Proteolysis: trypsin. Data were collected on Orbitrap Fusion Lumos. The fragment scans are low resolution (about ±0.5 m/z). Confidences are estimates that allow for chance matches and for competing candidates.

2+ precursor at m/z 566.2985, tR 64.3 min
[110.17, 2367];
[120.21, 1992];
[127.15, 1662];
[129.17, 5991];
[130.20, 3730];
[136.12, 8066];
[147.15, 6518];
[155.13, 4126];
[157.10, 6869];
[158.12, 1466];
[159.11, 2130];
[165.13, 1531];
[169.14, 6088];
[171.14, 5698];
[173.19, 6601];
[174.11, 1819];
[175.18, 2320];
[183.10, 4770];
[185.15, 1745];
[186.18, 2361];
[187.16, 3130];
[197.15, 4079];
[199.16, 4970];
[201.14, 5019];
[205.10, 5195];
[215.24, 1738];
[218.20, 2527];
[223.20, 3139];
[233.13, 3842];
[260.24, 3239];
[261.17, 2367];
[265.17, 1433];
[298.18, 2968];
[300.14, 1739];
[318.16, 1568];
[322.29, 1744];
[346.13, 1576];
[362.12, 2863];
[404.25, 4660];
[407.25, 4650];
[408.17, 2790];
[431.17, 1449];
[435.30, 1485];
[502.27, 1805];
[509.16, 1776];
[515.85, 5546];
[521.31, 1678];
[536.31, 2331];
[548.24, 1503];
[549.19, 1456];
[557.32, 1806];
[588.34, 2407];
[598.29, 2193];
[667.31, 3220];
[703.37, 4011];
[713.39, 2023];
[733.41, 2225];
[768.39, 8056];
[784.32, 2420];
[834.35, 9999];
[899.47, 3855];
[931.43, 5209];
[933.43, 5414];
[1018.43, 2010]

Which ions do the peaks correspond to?
147.15 y1; 218.20 y2; 404.25 y3; 588.34 y5; 703.37 y6; 834.35 y7; 933.43 y8; 515.85 y9++; 199.16 b2; 298.18 b3; 129.17 y1-H2O; 171.14 a2; 557.32 precursor-H2O++; 159.11 W immonium

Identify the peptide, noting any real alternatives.
TPVMDALWAK
Conf.: 99%

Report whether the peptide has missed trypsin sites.
There are none.

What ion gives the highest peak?
The peak at m/z 834.35 is y7: the last 7 residues (MDALWAK), charge 1+.

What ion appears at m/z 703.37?
The peak at m/z 703.37 belongs to y6, i.e. the last 6 residues (DALWAK), charge 1+.

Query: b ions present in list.
b2 and b3.